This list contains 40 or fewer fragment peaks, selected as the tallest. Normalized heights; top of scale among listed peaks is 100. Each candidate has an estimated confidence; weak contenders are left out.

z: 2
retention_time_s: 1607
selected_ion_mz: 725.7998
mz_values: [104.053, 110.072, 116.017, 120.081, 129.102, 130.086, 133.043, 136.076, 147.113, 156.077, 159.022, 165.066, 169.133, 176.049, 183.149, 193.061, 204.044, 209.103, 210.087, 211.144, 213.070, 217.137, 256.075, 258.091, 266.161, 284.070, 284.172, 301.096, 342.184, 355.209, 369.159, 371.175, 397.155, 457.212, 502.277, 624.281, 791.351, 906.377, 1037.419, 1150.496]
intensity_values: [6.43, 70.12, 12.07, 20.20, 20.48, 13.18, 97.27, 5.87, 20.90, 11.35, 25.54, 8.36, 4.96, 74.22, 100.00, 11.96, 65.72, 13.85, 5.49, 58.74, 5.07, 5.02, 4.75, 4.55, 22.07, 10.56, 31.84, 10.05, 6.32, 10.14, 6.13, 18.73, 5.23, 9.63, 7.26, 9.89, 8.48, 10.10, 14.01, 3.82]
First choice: [+43.0058]-C[+57.0215]PLMDC[+57.0215]EFAHK
Estimated confidence: good
PTMs: carbamylation on the N-terminus, carbamidomethylation on C1 and carbamidomethylation on C6 | Molecular formula: C60H91N17O19S3 | Theoretical neutral mass: 1449.5839 Da | Bond coverage: 9 of 10 | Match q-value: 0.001
Ions assigned:
* 104.053 = immonium M
* 110.072 = immonium H
* 120.081 = immonium F
* 129.102 = y1-H2O
* 130.086 = y1-NH3
* 133.043 = immonium C(cam)
* 147.113 = y1
* 176.049 = a1
* 183.149 = int(PL-CO)
* 204.044 = b1
* 209.103 = int(AH)
* 211.144 = int(PL)
* 266.161 = y2-H2O
* 284.172 = y2
* 301.096 = b2
* 342.184 = int(PLM)
* 355.209 = y3
* 457.212 = int(PLMD)
* 502.277 = y4
* 624.281 = y10^2
* 791.351 = y6
* 906.377 = y7
* 1037.419 = y8
* 1150.496 = y9

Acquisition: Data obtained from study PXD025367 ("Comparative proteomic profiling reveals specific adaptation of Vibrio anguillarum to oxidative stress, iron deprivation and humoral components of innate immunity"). Experimental condition: organism: Vibrio anguillarum. Enzyme used for proteolysis: trypsin. Fragmentation: HCD; instrument: Q Exactive.